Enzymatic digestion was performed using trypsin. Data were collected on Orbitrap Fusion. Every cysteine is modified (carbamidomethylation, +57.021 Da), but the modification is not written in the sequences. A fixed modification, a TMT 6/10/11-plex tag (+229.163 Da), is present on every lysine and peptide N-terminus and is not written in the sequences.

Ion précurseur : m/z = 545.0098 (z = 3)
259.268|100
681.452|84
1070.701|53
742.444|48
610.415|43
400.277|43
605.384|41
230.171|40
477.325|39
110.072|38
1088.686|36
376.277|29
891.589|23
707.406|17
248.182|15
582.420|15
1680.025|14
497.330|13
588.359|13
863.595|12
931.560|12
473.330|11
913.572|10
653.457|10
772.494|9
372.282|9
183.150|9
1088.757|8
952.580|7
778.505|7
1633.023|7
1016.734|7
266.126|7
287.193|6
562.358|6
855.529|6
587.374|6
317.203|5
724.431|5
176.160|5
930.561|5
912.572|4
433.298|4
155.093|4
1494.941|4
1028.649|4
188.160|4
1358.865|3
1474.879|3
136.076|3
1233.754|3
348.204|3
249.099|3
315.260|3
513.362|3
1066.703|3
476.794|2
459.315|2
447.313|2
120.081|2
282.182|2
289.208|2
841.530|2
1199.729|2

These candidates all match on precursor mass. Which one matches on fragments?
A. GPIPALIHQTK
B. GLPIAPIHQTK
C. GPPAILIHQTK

Select B (GLPIAPIHQTK).

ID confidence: 0.99
Fragment ions: 376.277 y1, 477.325 y2, 605.384 y3, 742.444 y4, 855.529 y5, 952.580 y6, 476.794 y6++, 1233.754 y9, 287.193 b1, 400.277 b2, 497.330 b3, 610.415 b4, 681.452 b5, 778.505 b6, 891.589 b7, 1028.649 b8, 459.315 y2-H2O, 587.374 y3-H2O, 588.359 y3-NH3, 724.431 y4-H2O, 372.282 a2, 582.420 a4, 653.457 a5, 863.595 a7, 1633.023 prec, 266.126 int(HQ), 282.182 int(PIA), 348.204 int(PIH), 110.072 imm(H), 230.171 cleaved tag